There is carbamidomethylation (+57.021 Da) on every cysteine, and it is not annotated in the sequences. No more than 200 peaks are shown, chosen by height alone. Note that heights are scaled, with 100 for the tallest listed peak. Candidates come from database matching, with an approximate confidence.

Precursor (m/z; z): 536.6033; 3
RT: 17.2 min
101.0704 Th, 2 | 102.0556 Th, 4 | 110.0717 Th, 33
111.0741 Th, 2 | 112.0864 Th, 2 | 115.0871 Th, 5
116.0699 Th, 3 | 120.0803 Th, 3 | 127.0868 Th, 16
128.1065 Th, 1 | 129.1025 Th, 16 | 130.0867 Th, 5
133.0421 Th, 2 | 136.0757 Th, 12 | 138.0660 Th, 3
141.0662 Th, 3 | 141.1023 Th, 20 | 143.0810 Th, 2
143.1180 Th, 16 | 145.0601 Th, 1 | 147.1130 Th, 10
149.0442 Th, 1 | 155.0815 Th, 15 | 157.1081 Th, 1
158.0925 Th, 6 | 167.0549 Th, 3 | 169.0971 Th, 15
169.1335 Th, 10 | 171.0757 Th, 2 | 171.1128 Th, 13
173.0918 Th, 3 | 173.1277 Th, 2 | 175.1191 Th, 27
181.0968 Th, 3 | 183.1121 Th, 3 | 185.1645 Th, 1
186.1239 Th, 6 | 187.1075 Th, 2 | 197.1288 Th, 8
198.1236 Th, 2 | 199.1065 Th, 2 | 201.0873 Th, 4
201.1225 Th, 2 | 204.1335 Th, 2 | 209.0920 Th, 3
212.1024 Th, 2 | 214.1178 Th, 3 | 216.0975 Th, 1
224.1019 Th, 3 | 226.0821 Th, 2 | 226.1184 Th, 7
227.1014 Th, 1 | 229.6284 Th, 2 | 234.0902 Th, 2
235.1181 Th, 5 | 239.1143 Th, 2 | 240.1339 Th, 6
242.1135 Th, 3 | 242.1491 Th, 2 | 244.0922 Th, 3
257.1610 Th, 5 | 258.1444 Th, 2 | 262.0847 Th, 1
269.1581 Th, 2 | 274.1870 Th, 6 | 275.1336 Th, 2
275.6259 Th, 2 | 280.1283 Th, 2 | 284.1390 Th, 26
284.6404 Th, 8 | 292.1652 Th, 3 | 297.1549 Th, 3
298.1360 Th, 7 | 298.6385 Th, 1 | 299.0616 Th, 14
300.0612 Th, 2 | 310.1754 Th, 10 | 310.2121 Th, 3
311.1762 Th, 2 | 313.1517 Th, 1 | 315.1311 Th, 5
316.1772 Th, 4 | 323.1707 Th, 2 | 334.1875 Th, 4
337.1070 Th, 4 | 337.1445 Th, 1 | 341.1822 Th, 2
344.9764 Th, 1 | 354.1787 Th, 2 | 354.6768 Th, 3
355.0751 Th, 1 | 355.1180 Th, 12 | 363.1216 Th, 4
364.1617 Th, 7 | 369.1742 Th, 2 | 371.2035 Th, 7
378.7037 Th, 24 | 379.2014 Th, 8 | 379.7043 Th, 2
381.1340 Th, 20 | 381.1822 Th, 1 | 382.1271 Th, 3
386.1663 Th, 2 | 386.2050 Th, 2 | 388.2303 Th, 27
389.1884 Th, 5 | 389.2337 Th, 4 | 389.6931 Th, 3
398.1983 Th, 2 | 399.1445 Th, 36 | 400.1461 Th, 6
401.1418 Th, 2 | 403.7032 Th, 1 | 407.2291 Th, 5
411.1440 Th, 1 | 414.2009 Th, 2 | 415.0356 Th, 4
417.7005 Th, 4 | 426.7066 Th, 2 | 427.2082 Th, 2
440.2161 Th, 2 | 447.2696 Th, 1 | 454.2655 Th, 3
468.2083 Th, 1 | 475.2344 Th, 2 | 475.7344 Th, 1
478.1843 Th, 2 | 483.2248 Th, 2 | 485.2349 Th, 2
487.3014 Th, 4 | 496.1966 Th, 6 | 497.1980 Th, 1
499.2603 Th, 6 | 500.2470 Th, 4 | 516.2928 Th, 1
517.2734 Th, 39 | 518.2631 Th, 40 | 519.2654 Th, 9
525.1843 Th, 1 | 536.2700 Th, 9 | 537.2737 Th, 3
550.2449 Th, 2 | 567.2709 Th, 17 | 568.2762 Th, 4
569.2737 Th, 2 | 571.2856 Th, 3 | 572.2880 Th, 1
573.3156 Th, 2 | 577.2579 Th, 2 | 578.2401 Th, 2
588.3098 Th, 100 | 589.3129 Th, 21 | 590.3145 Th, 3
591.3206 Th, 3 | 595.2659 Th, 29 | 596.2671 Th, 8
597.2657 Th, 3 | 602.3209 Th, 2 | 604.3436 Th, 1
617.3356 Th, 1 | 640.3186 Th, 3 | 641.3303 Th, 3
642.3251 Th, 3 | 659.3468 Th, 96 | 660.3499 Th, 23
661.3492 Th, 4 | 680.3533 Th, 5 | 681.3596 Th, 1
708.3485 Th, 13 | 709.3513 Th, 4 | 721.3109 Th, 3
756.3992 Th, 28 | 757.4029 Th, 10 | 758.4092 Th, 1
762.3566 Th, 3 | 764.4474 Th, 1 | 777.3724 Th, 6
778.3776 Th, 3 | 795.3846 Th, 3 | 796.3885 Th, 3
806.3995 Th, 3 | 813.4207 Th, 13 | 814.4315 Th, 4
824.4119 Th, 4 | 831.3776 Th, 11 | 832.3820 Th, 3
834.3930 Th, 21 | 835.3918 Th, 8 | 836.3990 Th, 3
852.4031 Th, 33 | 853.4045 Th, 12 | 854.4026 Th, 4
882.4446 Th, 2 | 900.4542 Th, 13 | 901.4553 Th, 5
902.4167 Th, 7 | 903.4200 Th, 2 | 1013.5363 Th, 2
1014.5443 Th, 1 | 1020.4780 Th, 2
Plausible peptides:
1) CTHPVLSGPAAENVR (confidence 0.99)
Monoisotopic mass: 1606.7886 Da
Precursor error: -0.3 ppm
Protein match: Ribose-phosphate pyrophosphokinase (prs, A0A177PEI7)
Cleavage: one end was not made by the enzyme
Labelled peaks: 102.0556 imm. E, 110.0717 imm. H, 111.0741 imm. H iso1, 112.0864 imm. R-NH3, 115.0871 int AA-CO, 127.0868 int GP-CO, 133.0421 a1, 141.1023 int PA-CO, 143.0810 int AA, 145.0601 int SG, 155.0815 int GP, 157.1081 y1-H2O, 158.0925 y1-NH3, 169.0971 int PA, 169.1335 int PV-CO, 173.0918 int AE-CO, 173.1277 int LS-CO, 175.1191 y1, 183.1121 int LS-H2O, 186.1239 int NV-CO, 197.1288 int PV, 201.0873 int AE, 201.1225 int LS, 214.1178 int NV, 216.0975 int EN-CO, 224.1019 int SGP-H2O, 226.0821 int EN-H2O, 226.1184 int GPA, 234.0902 a2, 235.1181 int HP, 239.1143 int TH, 240.1339 int PAA, 242.1135 int SGP, 244.0922 int EN, 257.1610 y2-NH3, 258.1444 int LSG, 262.0847 b2, 274.1870 y2, 297.1549 int GPAA, 298.1360 b5++, 298.6385 b5++ iso1, 310.2121 int PVL, 313.1517 int SGPA, 315.1311 int AEN, 334.1875 int HPV, 354.6768 b6++, 369.1742 int PAAE, 371.2035 y3-NH3, 378.7037 y7++, 379.2014 y7++ iso1, 379.7043 y7++ iso2, 381.1340 b3-H2O, 386.1663 int AAEN, 388.2303 y3, 389.1884 b7-H2O++, 389.2337 y3 iso1, 389.6931 b7-H2O++ iso1, 398.1983 b7++, 399.1445 b3, 400.1461 b3 iso1, 414.2009 int AENV, 417.7005 b8-H2O++, 426.7066 b8++, 427.2082 b8++ iso1, 447.2696 int HPVL, 454.2655 int PVLSG, 475.2344 b9++, 475.7344 b9++ iso1, 478.1843 b4-H2O, 496.1966 b4, 497.1980 b4 iso1, 499.2603 y4-H2O, 500.2470 y4-NH3, 517.2734 y4, 567.2709 a5, 568.2762 a5 iso1, 571.2856 y5-NH3, 572.2880 y5-NH3 iso1, 577.2579 b5-H2O, 588.3098 y5, 589.3129 y5 iso1, 590.3145 y5 iso2, 591.3206 y5 iso3, 595.2659 b5, 596.2671 b5 iso1, 597.2657 b5 iso2, 641.3303 y6-H2O, 642.3251 y6-NH3, 659.3468 y6, 660.3499 y6 iso1, 661.3492 y6 iso2, 680.3533 a6, 681.3596 a6 iso1, 708.3485 b6, 709.3513 b6 iso1, 756.3992 y7, 757.4029 y7 iso1, 758.4092 y7 iso2, 777.3724 b7-H2O, 778.3776 b7-H2O iso1, 795.3846 b7, 796.3885 b7 iso1, 813.4207 y8, 814.4315 y8 iso1, 824.4119 a8, 834.3930 b8-H2O, 835.3918 b8-H2O iso1, 836.3990 b8-H2O iso2, 852.4031 b8, 853.4045 b8 iso1, 854.4026 b8 iso2, 882.4446 y9-H2O, 900.4542 y9, 901.4553 y9 iso1, 1013.5363 y10, 1014.5443 y10 iso1

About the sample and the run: The material is from Methylomonas sp. Cell lysate proteins (100 µg) in TEAB reduced with DTT, alkylated with IAA, trypsin-digested, desalted on Oasis HLB; nanoLC on PepMap C18 50 cm, 130 min gradient; Q Exactive Plus positive mode, data-dependent top 12. The sample: strain: DH-1; material: cells; medium: nitrate mineral salts medium with 20% methane. The protein sample was treated with trypsin for digestion. Peptides were fragmented with HCD and the spectra were recorded on Q Exactive Plus.